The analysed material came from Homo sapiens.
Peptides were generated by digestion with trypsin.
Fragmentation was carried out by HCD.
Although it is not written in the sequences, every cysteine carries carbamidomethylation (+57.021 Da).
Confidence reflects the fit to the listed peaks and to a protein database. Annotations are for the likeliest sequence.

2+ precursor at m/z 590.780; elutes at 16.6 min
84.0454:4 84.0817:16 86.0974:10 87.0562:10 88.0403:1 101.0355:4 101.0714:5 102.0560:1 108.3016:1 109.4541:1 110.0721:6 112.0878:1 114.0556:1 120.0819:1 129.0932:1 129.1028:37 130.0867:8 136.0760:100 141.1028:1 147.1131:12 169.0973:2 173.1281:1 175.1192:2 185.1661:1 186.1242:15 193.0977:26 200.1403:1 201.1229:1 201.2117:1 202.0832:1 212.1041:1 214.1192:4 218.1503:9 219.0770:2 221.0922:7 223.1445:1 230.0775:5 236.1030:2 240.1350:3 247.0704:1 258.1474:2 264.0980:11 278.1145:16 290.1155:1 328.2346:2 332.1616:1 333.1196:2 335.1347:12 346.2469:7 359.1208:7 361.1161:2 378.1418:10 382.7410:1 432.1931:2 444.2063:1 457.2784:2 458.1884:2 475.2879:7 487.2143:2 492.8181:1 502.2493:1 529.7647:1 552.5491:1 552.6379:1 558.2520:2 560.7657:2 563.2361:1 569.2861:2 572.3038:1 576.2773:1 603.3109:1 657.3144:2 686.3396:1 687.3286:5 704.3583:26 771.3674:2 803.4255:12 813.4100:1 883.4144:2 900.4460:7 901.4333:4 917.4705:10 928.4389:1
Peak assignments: immonium E-H2O = 84.0454 | immonium K-NH3 = 84.0817 | immonium N = 87.0562 | immonium D = 88.0403 | b1 = 101.0355 | immonium E = 102.0560 | y1-H2O = 129.1028 | y1-NH3 = 130.0867 | immonium Y = 136.0760 | y1 = 147.1131 | NV-CO internal = 186.1242 | y2-H2O = 200.1403 | y2-NH3 = 201.1229 | ND-CO internal = 202.0832 | NV internal = 214.1192 | y2 = 218.1503 | ND internal = 230.0775 | a2 = 236.1030 | EK-H2O internal = 240.1350 | EK internal = 258.1474 | b2 = 264.0980 | YN internal = 278.1145 | y3-H2O = 328.2346 | y3 = 346.2469 | NDE internal = 359.1208 | b3-NH3 = 361.1161 | b3 = 378.1418 | DEKA internal = 444.2063 | y4-H2O = 457.2784 | VNDE internal = 458.1884 | y4 = 475.2879 | NDEK internal = 487.2143 | y5-H2O = 572.3038 | y6-NH3 = 687.3286 | y6 = 704.3583 | y7 = 803.4255 | y8-NH3 = 900.4460 | y8 = 917.4705
Sequences that fit:
#1 [Carbamyl]-GYNVNDEKAK [90%]
Calculated monoisotopic mass: 1179.5520 Da
Share of listed intensity explained: 75%
Protein: Brain acid soluble protein 1 (BASP1, P80723)
Residues: 11-20
Measured neutral mass: 1179.545 Da
Residues whose order the peaks leave open: N5-D6